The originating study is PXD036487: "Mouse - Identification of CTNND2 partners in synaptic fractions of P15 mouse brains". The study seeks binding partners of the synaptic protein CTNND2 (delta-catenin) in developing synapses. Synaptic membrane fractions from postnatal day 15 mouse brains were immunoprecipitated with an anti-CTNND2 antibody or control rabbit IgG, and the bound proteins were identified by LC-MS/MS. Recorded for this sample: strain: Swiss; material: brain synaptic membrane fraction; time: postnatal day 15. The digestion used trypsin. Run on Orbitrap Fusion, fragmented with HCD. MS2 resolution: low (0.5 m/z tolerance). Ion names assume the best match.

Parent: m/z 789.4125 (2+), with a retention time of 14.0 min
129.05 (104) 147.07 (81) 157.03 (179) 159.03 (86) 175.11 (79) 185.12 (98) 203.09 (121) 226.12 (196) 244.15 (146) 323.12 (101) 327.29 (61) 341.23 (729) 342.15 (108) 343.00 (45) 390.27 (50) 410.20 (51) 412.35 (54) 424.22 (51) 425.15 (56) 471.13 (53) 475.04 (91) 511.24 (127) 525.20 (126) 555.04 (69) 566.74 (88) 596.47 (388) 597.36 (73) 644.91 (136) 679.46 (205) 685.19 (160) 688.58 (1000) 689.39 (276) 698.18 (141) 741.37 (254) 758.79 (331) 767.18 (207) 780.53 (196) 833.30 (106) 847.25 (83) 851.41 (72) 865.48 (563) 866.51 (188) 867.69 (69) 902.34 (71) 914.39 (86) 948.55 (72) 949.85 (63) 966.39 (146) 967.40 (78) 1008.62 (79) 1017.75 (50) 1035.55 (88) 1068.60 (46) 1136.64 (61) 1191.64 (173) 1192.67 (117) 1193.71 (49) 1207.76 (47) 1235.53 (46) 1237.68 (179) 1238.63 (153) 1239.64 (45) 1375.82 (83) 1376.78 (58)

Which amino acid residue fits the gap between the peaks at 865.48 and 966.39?
gap=100.91; residue=threonine (T); residue mass=101.05

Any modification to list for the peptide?
None.

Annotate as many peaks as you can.
129.05 y1-18, 147.07 y1, 175.11 a2, 185.12 b2-18, 203.09 b2, 226.12 y2-18, 244.15 y2, 323.12 y3-18, 341.23 y3, 424.22 y9-18^2, 596.47 y12^2, 679.46 y14-18^2, 688.58 y14^2, 780.53 prec-18^2, 865.48 y9, 866.51 y9+i, 948.55 y10-18, 966.39 y10, 967.40 y10+i, 1191.64 y12, 1192.67 y12+i, 1237.68 b13, 1238.63 b13+i, 1375.82 y14, 1376.78 y14+i

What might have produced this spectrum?
TTPSPKTPPGSGEPPK (very strong, 99%)

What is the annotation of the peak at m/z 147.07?
m/z 147.07 is assigned as y1, that is, the last residue (K), charge 1+.

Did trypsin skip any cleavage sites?
The peptide has 1, after K6.

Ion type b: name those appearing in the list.
b2 and b13.